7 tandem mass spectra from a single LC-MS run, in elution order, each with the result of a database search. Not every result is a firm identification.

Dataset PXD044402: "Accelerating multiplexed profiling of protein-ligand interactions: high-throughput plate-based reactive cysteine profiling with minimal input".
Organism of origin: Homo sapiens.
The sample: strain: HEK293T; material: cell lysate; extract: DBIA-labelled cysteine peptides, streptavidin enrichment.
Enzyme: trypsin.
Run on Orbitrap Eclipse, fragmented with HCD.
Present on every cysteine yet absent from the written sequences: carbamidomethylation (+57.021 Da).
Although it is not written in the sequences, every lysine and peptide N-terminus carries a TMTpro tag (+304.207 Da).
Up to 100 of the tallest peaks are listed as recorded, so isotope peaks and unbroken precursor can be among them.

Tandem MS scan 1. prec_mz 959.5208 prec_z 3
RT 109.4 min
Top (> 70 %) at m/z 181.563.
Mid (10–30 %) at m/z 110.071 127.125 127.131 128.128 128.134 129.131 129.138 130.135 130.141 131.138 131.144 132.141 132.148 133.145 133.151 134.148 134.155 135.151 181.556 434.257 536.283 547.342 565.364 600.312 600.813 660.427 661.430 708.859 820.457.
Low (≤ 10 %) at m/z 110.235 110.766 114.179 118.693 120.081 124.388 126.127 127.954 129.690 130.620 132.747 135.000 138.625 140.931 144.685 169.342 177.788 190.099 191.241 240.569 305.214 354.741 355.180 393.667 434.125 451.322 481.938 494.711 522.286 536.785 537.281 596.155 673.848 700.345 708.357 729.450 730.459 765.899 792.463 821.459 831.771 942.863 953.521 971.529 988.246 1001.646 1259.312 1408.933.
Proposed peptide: ELICHNQFSLFLVGSGGFGGK as its M+1 isotope, 0.99
Intensity explained: 63%
Peaks accounted for: imm(H) 110.071, imm(F) 120.081, reporter 126.127, reporter 127.125, reporter 127.131, reporter 128.128, reporter 128.134, reporter 129.131, reporter 129.138, reporter 130.135, reporter 130.141, reporter 131.138, reporter 131.144, reporter 132.141, reporter 132.148, reporter 133.145, reporter 133.151, reporter 134.148, reporter 134.155, reporter 135.151, intact tag 305.214, b1 434.257, y1 451.322, b6++ 536.283, b6++ M+1 536.785, b6++ M+2 537.281, b2 547.342, y3 565.364, b7++ 600.312, b7++ M+1 600.813, b3 660.427, b3 M+1 661.430, b8++ 673.848, b9-H2O++ 708.357, b9-H2O++ M+1 708.859, a4 792.463, b4 820.457, b4 M+1 821.459, b13++ 953.521

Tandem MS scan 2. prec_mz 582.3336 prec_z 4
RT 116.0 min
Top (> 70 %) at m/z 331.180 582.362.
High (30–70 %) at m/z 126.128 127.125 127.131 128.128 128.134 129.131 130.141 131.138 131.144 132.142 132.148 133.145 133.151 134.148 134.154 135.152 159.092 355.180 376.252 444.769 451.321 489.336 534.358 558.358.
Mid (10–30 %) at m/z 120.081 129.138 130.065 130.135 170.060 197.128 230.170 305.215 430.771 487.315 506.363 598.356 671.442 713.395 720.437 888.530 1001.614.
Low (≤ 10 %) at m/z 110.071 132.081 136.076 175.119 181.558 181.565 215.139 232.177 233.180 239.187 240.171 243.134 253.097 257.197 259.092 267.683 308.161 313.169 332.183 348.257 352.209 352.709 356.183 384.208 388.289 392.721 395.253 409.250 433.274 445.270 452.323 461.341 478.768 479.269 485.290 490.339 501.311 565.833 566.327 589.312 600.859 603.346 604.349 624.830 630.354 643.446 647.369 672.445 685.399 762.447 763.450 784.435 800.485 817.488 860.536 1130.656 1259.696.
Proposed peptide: APFAAHGYGAFLTLSILDR as its M+2 isotope, 0.75; anything else, 0.25
Peaks accounted for: imm(H) 110.071, imm(F) 120.081, reporter 126.128, reporter 127.125, reporter 127.131, reporter 128.128, reporter 128.134, reporter 129.131, reporter 129.138, reporter 130.135, reporter 130.141, reporter 131.138, reporter 131.144, reporter 132.142, reporter 132.148, reporter 133.145, reporter 133.151, reporter 134.148, reporter 134.154, reporter 135.152, imm(Y) 136.076, y1 175.119, intact tag 305.215, a1 348.257, b1 376.252, b7++ 478.768, b7++ M+1 479.269, y10-H2O++ 565.833, y10-NH3++ 566.327, y5 603.346, y5 M+1 604.349, y13++ 713.395, b5 762.447, b5 M+1 763.450, y10-H2O 1130.656

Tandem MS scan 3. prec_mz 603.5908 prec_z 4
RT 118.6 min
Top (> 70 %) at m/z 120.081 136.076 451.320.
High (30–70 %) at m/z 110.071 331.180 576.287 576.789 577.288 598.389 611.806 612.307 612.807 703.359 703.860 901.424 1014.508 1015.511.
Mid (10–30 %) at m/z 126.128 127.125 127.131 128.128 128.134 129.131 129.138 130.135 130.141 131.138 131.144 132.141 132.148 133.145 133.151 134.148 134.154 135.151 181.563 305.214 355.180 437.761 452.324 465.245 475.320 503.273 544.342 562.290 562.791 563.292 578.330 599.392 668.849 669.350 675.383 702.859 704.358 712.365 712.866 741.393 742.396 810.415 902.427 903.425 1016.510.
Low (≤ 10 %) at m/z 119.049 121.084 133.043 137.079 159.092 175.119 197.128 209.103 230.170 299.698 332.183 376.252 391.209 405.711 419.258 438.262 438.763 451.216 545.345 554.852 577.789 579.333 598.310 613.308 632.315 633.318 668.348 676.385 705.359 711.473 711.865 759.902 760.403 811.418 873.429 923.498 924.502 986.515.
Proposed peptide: CIYCIHALSLYLFK as its M+2 isotope, 0.99
Intensity explained: 82%
Peaks accounted for: imm(H) 110.071, imm(F) 120.081, imm(F) M+1 121.084, reporter 126.128, reporter 127.125, reporter 127.131, reporter 128.128, reporter 128.134, reporter 129.131, reporter 129.138, reporter 130.135, reporter 130.141, reporter 131.138, reporter 131.144, reporter 132.141, reporter 132.148, imm(C(cam)) 133.043, reporter 133.145, reporter 133.151, reporter 134.148, reporter 134.154, reporter 135.151, imm(Y) 136.076, imm(Y) M+1 137.079, int HA 209.103, y2++ 299.698, intact tag 305.214, y1 451.320, y1 M+1 452.324, b1 465.245, b6++ 576.287, b6++ M+1 576.789, b6++ M+2 577.288, b6++ M+3 577.789, b2 578.330, b2 M+1 579.333, y2 598.389, y2 M+1 599.392, b7++ 611.806, b7++ M+1 612.307, b7++ M+2 612.807, b7++ M+3 613.308, b8++ 668.348, b8++ M+1 668.849, b8++ M+2 669.350, b9-H2O++ 702.859, b9-H2O++ M+1 703.359, b9-H2O++ M+2 703.860, b9-H2O++ M+3 704.358, y3 711.473, b9++ 711.865, b9++ M+1 712.365, b9++ M+2 712.866, b3 741.393, b3 M+1 742.396, a4 873.429, b4 901.424, b4 M+1 902.427, b4 M+2 903.425, a5 986.515, b5 1014.508, b5 M+1 1015.511, b5 M+2 1016.510

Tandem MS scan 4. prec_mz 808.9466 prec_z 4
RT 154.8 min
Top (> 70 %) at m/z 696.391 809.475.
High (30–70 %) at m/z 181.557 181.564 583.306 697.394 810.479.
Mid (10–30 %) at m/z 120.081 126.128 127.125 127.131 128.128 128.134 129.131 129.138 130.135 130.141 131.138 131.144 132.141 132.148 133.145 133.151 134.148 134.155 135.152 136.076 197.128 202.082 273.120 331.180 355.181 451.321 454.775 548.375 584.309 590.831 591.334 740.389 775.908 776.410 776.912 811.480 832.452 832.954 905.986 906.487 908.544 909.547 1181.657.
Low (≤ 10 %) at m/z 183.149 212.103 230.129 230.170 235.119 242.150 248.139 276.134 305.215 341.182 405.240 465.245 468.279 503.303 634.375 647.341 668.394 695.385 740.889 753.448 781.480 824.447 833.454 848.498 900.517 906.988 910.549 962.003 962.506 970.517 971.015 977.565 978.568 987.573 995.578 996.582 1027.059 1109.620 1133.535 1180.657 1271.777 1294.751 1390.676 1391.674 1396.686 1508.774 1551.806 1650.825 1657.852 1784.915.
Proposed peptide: YDLLVSNAIQFLASVCERPHYK as its M+1 isotope, 0.98
Intensity explained: 62%
Peaks accounted for: imm(F) 120.081, reporter 126.128, reporter 127.125, reporter 127.131, reporter 128.128, reporter 128.134, reporter 129.131, reporter 129.138, reporter 130.135, reporter 130.141, reporter 131.138, reporter 131.144, reporter 132.141, reporter 132.148, reporter 133.145, reporter 133.151, reporter 134.148, reporter 134.155, reporter 135.152, imm(Y) 136.076, int SNA 273.120, intact tag 305.215, y1 451.321, b1 468.279, b2 583.306, b2 M+1 584.309, y7++ 647.341, a3 668.394, b3 696.391, b3 M+1 697.394, y9++ 740.389, y9++ M+1 740.889, y10++ 775.908, y10++ M+1 776.410, y10++ M+2 776.912, y11++ 832.452, y11++ M+1 832.954, y11++ M+2 833.454, y4 848.498, y12++ 905.986, y12++ M+1 906.487, y12++ M+2 906.988, b5 908.544, b5 M+1 909.547, b5 M+2 910.549, b6-H2O 977.565, b6-H2O M+1 978.568, y5-NH3 987.573, b6 995.578, b6 M+1 996.582, b7 1109.620, b8 1180.657, b8 M+1 1181.657

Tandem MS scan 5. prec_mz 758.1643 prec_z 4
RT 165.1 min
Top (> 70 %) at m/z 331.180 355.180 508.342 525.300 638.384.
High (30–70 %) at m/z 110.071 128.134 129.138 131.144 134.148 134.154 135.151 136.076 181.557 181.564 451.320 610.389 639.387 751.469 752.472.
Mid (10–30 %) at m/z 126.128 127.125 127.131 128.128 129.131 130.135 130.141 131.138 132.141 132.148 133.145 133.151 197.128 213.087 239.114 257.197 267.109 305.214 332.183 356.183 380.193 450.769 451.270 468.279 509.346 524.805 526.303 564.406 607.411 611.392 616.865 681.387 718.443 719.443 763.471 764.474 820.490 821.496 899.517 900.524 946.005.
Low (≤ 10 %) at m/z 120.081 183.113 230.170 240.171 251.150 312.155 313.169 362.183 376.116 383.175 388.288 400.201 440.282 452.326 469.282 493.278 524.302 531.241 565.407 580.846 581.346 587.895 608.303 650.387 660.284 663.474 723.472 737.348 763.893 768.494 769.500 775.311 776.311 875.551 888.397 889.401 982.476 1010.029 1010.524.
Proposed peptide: MTLLHFLAELCENDYPDVLK, 0.90
Precursor error: +12.6 ppm; Intensity explained: 38%
Peaks accounted for: imm(H) 110.071, imm(F) 120.081, reporter 126.128, reporter 127.125, reporter 127.131, reporter 128.128, reporter 128.134, reporter 129.131, reporter 129.138, reporter 130.135, reporter 130.141, reporter 131.138, reporter 131.144, reporter 132.141, reporter 132.148, reporter 133.145, reporter 133.151, reporter 134.148, reporter 134.154, reporter 135.151, imm(Y) 136.076, intact tag 305.214, b5++ 450.769, b5++ M+1 451.270, y1 451.320, y1 M+1 452.326, b6++ 524.302, y2 564.406, y2 M+1 565.407, b7++ 580.846, b7++ M+1 581.346, b3 650.387, y3 663.474, b4 763.471, b4 M+1 764.474, y5 875.551

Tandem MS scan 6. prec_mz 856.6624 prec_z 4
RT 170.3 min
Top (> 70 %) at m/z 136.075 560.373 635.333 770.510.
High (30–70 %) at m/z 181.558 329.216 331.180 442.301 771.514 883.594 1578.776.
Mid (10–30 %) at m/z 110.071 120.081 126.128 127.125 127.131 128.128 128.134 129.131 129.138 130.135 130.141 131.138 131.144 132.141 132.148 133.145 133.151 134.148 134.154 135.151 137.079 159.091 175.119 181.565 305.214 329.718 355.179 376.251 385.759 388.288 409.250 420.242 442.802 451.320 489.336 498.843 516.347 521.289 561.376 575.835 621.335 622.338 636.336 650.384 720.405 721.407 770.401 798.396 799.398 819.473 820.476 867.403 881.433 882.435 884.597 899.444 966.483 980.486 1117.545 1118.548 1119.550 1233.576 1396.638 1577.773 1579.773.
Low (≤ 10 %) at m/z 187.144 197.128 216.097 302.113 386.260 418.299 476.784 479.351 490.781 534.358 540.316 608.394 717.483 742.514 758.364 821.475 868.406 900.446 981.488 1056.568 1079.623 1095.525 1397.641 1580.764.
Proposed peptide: DTNYTLNTDSLDWALYDHLMDFLADR as its M+1 isotope, 0.95
Intensity explained: 47%
Peaks accounted for: imm(H) 110.071, imm(F) 120.081, reporter 126.128, reporter 127.125, reporter 127.131, reporter 128.128, reporter 128.134, reporter 129.131, reporter 129.138, reporter 130.135, reporter 130.141, reporter 131.138, reporter 131.144, reporter 132.141, reporter 132.148, reporter 133.145, reporter 133.151, reporter 134.148, reporter 134.154, reporter 135.151, imm(Y) 136.075, imm(Y) M+1 137.079, imm(W) 159.091, y1 175.119, intact tag 305.214, b1 420.242, b2 521.289, y5 621.335, y5 M+1 622.338, b3 635.333, b3 M+1 636.336, a4 770.401, b4 798.396, b4 M+1 799.398, y7 867.403, y7 M+1 868.406, b5-H2O 881.433, b5-H2O M+1 882.435, b5 899.444, b5 M+1 900.446, y8 980.486, y8 M+1 981.488, y9 1117.545, y9 M+1 1118.548, y9 M+2 1119.550

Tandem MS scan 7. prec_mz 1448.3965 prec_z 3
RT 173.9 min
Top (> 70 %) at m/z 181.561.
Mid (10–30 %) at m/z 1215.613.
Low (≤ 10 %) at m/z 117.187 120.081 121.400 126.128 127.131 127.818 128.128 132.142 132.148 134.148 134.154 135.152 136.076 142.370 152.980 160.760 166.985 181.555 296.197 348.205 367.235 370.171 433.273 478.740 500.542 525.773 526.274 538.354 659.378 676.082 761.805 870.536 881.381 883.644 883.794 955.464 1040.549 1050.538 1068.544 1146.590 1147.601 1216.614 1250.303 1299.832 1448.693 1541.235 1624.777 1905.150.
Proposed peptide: QFCQSLFPVVAYAYCTIPTYPSGQIGFMLCSK as its M+1 isotope, 0.55; anything else, 0.45
Peaks accounted for: imm(F) 120.081, reporter 126.128, reporter 127.131, reporter 128.128, reporter 132.142, reporter 132.148, reporter 134.148, reporter 134.154, reporter 135.152, imm(Y) 136.076, int PVV 296.197, int PVVA 367.235, int PSGQ 370.171, b1 433.273, y2 538.354, b5 955.464, a6 1040.549, b6-H2O 1050.538, b6 1068.544, y7 1146.590, y7 M+1 1147.601, b7 1215.613, b7 M+1 1216.614